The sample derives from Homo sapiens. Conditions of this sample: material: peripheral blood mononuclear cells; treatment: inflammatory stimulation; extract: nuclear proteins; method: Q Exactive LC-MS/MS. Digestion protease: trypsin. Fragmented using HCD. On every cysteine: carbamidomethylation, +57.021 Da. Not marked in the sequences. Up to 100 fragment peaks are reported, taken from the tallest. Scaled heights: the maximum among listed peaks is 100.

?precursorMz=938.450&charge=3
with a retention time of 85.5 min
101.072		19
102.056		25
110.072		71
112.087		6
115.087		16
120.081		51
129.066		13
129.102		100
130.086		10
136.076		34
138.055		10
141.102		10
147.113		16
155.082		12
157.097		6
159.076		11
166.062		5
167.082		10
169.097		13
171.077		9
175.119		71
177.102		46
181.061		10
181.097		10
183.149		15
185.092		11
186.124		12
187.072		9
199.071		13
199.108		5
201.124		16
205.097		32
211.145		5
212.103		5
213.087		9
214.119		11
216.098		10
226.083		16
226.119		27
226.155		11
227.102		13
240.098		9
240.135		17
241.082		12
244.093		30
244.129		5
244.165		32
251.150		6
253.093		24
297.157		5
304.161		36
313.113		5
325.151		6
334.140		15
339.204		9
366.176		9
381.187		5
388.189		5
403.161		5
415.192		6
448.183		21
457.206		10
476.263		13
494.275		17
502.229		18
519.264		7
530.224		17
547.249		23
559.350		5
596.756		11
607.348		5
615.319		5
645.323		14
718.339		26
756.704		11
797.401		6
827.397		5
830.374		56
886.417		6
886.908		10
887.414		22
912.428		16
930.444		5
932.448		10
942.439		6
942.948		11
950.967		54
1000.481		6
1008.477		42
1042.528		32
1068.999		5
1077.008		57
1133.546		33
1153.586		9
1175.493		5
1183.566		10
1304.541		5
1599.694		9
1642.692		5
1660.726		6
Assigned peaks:
ion	m/z
y1 +R	175.119
y2 +E	304.161
y5 +ERE	718.339
y9++	596.756
y13++	830.374
y14++ +L	886.908
y15++ +K	950.967
y16++ +D	1008.477
y17++ +H	1077.008
y18++ +I	1133.546
b2 +GF	205.097
b3 +E	334.140
b4 +N	448.183
b5 +V	547.249
b7 +IH	797.401
b8 +D	912.428
b10 +KL	1153.586
y3-H2O	415.192
y9-NH3	1175.493
y15-NH3++	942.439
b5-NH3	530.224
a2	177.102
p-NH3+++	932.448
int. LP-CO	183.149
int. NV-CO	186.124
int. LP	211.145
int. NV	214.119
int. EN-CO	216.098
int. EN-H2O	226.083
int. EN	244.093
int. DK	244.129
int. IH	251.150
int. HD	253.093
int. PLQ	339.204
int. IHD	366.176
int. HDK	381.187
int. IHDK	494.275
immonium Q	101.072
immonium E	102.056
immonium H	110.072
immonium R-NH3	112.087
immonium F	120.081
y14++ iso1	887.414
y15-NH3++ iso1	942.948
Assignment: GFENVIHDKLPLQESEEEEREER selected as M+1, probability 90%
Source protein: Nuclear autoantigen Sp-100 (SP100, P23497); Position in protein: 143-165; Observed mass: 2812.328 Da (M+1 peak); Order not fixed by the main ion series: G1-F2, P11-E14, S15-E18, E19-E21